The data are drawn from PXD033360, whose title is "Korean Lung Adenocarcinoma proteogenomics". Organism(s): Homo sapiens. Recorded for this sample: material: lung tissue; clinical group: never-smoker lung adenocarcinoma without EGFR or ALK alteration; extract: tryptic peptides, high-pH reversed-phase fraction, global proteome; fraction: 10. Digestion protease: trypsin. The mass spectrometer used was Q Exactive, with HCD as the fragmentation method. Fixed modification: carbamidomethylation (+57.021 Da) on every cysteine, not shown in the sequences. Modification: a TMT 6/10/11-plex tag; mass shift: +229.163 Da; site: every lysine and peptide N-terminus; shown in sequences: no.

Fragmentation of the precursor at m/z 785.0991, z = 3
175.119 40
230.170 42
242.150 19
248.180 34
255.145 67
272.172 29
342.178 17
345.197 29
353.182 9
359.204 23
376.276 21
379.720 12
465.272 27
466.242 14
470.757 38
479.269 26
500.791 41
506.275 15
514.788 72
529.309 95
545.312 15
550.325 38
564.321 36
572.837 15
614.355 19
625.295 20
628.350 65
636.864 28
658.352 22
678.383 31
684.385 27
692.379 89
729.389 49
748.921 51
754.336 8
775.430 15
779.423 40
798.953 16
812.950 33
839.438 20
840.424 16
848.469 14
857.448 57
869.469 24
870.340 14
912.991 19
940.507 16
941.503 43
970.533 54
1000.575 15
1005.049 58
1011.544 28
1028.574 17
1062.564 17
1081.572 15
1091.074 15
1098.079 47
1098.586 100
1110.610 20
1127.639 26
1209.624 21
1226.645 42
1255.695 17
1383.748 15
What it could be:
1. DVTRGQAAVQQLQAEGLSPR (confident)
Elemental formula: C96[13C]4H170N31[15N]O33
Calculated mass: 2352.2713 Da
Matched intensity: 79%
Protein match: Carbonyl reductase [NADPH] 1 (CBR1, P16152)
Location: 39-58
Observed mass: 2352.275 Da
Order taken from the database: V2-T3, R4-G5, Q6-A7
Explained peaks:
- y1, 175.119
- whole tag, 230.170
- internal QL, 242.150
- y2-NH3, 255.145
- y2, 272.172
- y3-NH3, 342.178
- b1, 345.197
- y3, 359.204
- b5(2+), 379.720
- b7-NH3(2+), 470.757
- b7(2+), 479.269
- b8-NH3(2+), 506.275
- b8(2+), 514.788
- y5, 529.309
- b3, 545.312
- b9(2+), 564.321
- b10(2+), 628.350
- y6, 658.352
- b4-NH3, 684.385
- b11(2+), 692.379
- y7, 729.389
- b12(2+), 748.921
- prec-NH3(3+), 779.423
- b13(2+), 812.950
- y8-H2O, 839.438
- y8-NH3, 840.424
- b14(2+), 848.469
- y8, 857.448
- b6-NH3, 869.469
- b15(2+), 912.991
- b7-NH3, 940.507
- b16(2+), 941.503
- y9, 970.533
- a8, 1000.575
- y19(2+), 1005.049
- b8-NH3, 1011.544
- b8, 1028.574
- y10-NH3, 1081.572
- y10, 1098.586
- b9-NH3, 1110.610
- b9, 1127.639
- y11-NH3, 1209.624
- y11, 1226.645
- b10, 1255.695
- b11, 1383.748